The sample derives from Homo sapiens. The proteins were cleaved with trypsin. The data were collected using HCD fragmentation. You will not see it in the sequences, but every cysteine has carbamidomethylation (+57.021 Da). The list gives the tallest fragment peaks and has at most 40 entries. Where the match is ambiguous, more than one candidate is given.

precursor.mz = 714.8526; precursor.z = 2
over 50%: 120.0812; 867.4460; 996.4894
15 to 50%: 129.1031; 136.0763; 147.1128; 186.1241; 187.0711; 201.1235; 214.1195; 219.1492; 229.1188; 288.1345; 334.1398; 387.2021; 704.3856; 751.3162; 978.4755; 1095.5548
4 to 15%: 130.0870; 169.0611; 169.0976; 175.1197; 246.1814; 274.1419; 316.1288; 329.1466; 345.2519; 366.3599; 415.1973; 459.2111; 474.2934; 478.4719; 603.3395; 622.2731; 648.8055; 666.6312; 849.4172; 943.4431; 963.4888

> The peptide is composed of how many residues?
A total of 12 residues.

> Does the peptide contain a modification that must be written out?
Yes. Mods: deamidation on Q9.

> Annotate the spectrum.
120.0812: immonium F; 129.1031: y1-H2O; 130.0870: y1-NH3; 136.0763: immonium Y; 147.1128: y1; 169.0611: b2-H2O; 187.0711: b2; 201.1235: internal VE-CO; 229.1188: internal VE; 246.1814: y2; 316.1288: b3-H2O; 334.1398: b3; 345.2519: y3; 415.1973: b4-H2O; 459.2111: internal TEQ(deam)V; 474.2934: y4; 603.3395: y5; 704.3856: y6; 867.4460: y7; 978.4755: y8-H2O; 996.4894: y8; 1095.5548: y9

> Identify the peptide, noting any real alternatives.
EGFVEYTEQ(deam)VVK
How sure: very high

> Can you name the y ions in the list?
y1, y2, y3, y4, y5, y6, y7, y8 and y9.

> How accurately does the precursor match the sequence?
The calculated value is m/z 714.8483, and the resulting error is +6.0 ppm.